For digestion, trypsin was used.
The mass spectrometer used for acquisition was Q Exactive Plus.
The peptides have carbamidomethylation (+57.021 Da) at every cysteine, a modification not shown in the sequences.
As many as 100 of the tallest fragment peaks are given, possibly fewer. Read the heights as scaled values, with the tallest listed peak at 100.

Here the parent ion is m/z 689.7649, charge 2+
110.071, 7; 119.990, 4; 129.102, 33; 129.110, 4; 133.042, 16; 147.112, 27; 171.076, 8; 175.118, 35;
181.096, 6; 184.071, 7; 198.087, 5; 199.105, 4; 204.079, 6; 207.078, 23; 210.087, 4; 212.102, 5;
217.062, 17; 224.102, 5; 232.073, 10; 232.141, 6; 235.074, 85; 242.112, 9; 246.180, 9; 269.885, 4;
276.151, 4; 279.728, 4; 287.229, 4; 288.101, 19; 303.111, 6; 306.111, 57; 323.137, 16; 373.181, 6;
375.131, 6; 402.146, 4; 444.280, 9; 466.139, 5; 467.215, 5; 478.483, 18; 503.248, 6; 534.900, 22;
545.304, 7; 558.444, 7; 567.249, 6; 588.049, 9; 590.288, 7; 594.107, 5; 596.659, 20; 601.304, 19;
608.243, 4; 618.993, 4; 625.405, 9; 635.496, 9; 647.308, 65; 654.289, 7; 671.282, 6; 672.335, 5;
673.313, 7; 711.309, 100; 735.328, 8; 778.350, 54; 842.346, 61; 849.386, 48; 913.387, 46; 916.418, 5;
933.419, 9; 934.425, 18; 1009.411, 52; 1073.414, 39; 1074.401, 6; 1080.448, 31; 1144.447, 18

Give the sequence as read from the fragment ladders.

With a charge of 2+, the precursor at m/z 689.7649 amounts to 1377.515 Da as a neutral molecule.

Reading from the C-terminal end, the y series starts at water plus a proton (19.018):
y1 175.118: +156.100 = R
y2 232.141: +57.023 = G
y 567.249: +335.108 = a gap that this step does not resolve
y 654.289: +87.040 = S
y 711.309: +57.020 = G
y 842.346: +131.037 = M
y 913.387: +71.041 = A
y 1073.414: +160.027 = C(+57.02)
y 1144.447: +71.033 = A
Delta mass, final y ion to intact peptide (MH+): 234.08 = a mass that would fit M(+15.99) + S

The b ladder begins at 1.007 (a proton) and is read from the N-terminus:
b2 235.074: +234.067 = a mass that would fit M(+15.99) + S
b3 306.111: +71.037 = A
b4 466.139: +160.028 = C(+57.02)

These steps get as far as [234.067 Da]ACAMGS[335.108 Da]GR, leaving the gaps open.

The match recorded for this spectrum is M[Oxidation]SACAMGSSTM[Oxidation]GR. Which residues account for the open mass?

M[Oxidation]S weighs 234.067, for the gap of 234.067.
STM[Oxidation] weighs 335.115, for the gap of 335.108.
The whole peptide comes to 1377.515 Da, against 1377.515 measured.

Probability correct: 99%
Annotated peaks:
y(1) 175.118
y(2) 232.141
y(5) 567.249
y(6) 654.289
y(7) 711.309
y(8) 842.346
y(9) 913.387
y(10) 1073.414
y(11) 1144.447
b(2) 235.074
b(3) 306.111
b(4) 466.139
y(6)-CH4SO 590.288
y(7)-CH4SO 647.308
y(8)-CH4SO 778.350
y(9)-CH4SO 849.386
y(10)-CH4SO 1009.411
y(11)-CH4SO 1080.448
b(2)-CH4SO 171.076
b(2)-H2O 217.062
b(3)-CH4SO 242.112
b(3)-H2O 288.101
b(4)-CH4SO 402.146
a(2) 207.078
AC-CO internal 204.079
AC internal 232.073
ACA internal 303.111
Imm-C(cam) 133.042